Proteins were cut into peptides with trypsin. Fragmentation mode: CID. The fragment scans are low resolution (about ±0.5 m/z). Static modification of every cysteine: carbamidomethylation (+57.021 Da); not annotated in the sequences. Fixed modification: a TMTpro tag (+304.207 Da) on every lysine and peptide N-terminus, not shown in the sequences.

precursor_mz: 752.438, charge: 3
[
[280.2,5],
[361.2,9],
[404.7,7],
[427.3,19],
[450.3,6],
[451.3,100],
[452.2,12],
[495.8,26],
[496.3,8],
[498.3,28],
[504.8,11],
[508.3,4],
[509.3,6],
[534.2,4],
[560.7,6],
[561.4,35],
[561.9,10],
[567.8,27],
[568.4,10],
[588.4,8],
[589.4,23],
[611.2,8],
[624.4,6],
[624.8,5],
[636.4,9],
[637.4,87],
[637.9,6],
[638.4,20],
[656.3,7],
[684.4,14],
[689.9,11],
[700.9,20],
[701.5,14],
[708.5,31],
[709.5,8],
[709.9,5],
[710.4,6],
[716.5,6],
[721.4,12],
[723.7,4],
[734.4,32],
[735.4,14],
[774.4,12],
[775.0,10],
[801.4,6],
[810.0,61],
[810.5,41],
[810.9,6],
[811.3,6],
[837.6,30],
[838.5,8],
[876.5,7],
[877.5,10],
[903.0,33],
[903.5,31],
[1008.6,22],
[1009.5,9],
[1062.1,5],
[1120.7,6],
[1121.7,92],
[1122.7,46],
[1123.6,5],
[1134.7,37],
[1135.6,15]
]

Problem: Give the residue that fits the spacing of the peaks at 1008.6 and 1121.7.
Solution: The difference is 113.1, which corresponds to leucine or isoleucine (L/I), residue mass 113.1.

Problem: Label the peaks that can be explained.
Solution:
mz,ion
451.3,y1
1121.7,b8
637.4,y2
810.0,b13++
1122.7,b8 isotope
1134.7,y7
561.4,b8++
903.0,b14++
708.5,y3
837.6,y4
567.8,y7++
495.8,b7-H2O++
1008.6,b7
700.9,b11-H2O++
1135.6,y7 isotope
452.2,y1 isotope
774.4,b12++
721.4,b4
504.8,b7++
877.5,b6-H2O
1009.5,b7 isotope
838.5,y4 isotope
709.5,y3 isotope
624.4,y8++
709.9,b11++

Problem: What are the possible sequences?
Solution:
1) VM[Oxidation]GISSLLPSLEAWK (secure)

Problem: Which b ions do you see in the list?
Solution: b4, b7, b8, b11, b12, b13 and b14.